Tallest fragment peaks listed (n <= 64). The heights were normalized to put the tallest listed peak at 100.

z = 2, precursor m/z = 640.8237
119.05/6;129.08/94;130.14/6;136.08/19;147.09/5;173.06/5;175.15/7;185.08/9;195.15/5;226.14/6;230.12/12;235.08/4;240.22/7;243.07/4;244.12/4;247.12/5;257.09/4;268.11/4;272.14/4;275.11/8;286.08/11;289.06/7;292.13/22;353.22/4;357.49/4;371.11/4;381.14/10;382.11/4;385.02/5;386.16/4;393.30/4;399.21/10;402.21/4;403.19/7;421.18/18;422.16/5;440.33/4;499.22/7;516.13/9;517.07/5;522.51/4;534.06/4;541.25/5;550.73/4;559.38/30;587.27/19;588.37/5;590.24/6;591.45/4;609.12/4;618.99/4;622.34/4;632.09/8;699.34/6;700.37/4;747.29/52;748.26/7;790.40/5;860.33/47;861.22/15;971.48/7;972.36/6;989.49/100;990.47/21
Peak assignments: 175.15 (y1); 289.06 (y2); 402.21 (y3); 587.27 (y5); 747.29 (y6); 860.33 (y7); 989.49 (y8); 559.38 (y9²⁺); 292.13 (b2); 421.18 (b3); 272.14 (y2-NH3); 499.22 (y4-NH3); 971.48 (y8-H2O); 275.11 (b2-NH3); 403.19 (b3-H2O); 516.13 (y4 or b4-H2O); 632.09 (precursor-H2O²⁺); 422.16 (b3 M+1); 588.37 (y5 M+1); 861.22 (y7 M+1); 990.47 (y8 M+1)
Best match: YKELC[Carbamidomethyl]ANINR [99%]
Mods: carbamidomethylation on C5
Chemical formula: C54H89N17O17S
Cleavages seen: 8 of 9
Neutral mass: 1279.633 Da

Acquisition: The sample originates from Plasmodium berghei anka. Recorded for this sample: strain: ANKA. The fragment scans are low resolution (about ±0.5 m/z).